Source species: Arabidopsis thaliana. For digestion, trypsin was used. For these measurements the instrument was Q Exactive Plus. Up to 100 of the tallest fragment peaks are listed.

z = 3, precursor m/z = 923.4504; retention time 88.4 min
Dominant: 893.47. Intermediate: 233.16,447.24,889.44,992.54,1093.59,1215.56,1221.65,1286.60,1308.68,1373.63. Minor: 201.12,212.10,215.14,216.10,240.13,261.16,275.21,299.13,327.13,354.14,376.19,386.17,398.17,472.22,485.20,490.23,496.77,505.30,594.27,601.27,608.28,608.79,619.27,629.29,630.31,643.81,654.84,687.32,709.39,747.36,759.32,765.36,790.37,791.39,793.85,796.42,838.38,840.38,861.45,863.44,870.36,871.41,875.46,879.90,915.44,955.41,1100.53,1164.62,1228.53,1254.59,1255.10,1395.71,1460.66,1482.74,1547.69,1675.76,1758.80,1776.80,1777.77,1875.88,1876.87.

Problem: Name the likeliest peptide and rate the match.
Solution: FLDEERVPNDASSSGATVPSGFTEKK
Estimated confidence: 99%

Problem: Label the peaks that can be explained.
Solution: y2 = 275.21, y4 = 505.30, y6 = 709.39, y7 = 796.42, y8 = 893.47, y8++ = 447.24, y9 = 992.54, y9++ = 496.77, y10 = 1093.59, y11 = 1164.62, y12 = 1221.65, y13 = 1308.68, y13++ = 654.84, y14 = 1395.71, y15 = 1482.74, y24++ = 1254.59, b2 = 261.16, b3 = 376.19, b6 = 790.37, b7 = 889.44, b9 = 1100.53, b10 = 1215.56, b10++ = 608.28, b11 = 1286.60, b11++ = 643.81, b12 = 1373.63, b12++ = 687.32, b13 = 1460.66, b14 = 1547.69, b16 = 1675.76, b16++ = 838.38, b17 = 1776.80, b18 = 1875.88, y8-H2O = 875.46, b15-H2O++ = 793.85, b17-H2O = 1758.80, b17-H2O++ = 879.90, a2 = 233.16, a7 = 861.45, int(TV) = 201.12, int(PN) = 212.10, int(SGA) = 216.10, int(PND) = 327.13, int(PNDA) = 398.17, int(PNDAS) = 485.20, int(PSGFT) = 490.23, int(PSGFTE) = 619.27, b10++ M+1 = 608.79, y24++ M+1 = 1255.10, b18 M+1 = 1876.87

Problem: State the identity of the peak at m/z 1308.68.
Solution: m/z 1308.68: y13, the last 13 residues (SGATVPSGFTEKK), charge 1+.

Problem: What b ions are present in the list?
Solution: b2, b3, b6, b7, b9, b10, b11, b12, b13, b14, b16, b17 and b18.

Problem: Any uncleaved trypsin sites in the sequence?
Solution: The missed-cleavage count is 2, with no cut after R6 and K25.